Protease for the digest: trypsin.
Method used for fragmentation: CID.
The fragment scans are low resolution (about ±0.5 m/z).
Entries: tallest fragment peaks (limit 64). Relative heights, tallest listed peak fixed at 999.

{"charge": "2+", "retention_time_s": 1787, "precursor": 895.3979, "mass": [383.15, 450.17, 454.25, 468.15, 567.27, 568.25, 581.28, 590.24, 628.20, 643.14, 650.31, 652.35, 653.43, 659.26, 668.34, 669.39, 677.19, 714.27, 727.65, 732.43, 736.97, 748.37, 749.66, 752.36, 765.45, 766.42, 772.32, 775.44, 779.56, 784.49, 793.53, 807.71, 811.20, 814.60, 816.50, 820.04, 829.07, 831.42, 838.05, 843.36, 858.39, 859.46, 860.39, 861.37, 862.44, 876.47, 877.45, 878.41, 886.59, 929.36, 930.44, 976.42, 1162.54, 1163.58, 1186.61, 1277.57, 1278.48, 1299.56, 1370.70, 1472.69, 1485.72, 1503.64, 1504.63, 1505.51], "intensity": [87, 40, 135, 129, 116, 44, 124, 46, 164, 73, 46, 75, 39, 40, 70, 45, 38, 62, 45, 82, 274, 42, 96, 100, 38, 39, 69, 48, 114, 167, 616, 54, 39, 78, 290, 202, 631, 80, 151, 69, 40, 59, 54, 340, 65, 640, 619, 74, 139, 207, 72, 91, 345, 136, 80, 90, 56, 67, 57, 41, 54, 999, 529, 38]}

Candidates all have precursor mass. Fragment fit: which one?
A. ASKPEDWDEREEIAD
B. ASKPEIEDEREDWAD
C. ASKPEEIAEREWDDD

ASKPEDWDEREEIAD, candidate A.

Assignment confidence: secure, 99%
Fragment ions:
ion	m/z
y(12)	1503.64
b(14)^2+	829.07
b(13)^2+	793.53
y(12) 13C	1504.63
y(9)	1162.54
y(7)	861.37
y(13)^2+	816.50
b(12)^2+	736.97
b(8)	929.36
b(14)-H2O^2+	820.04
b(13)-H2O^2+	784.49
b(6)	628.20
p-H2O^2+	886.59
y(9) 13C	1163.58
y(12)^2+	752.36
y(8)	976.42
y(10)	1277.57
y(6)	732.43
a(10)	1186.61
b(8) 13C	930.44
y(7)-H2O	843.36
y(7) 13C	862.44
y(6)-H2O	714.27
y(10) 13C	1278.48
y(12)-H2O	1485.72
b(12)	1472.69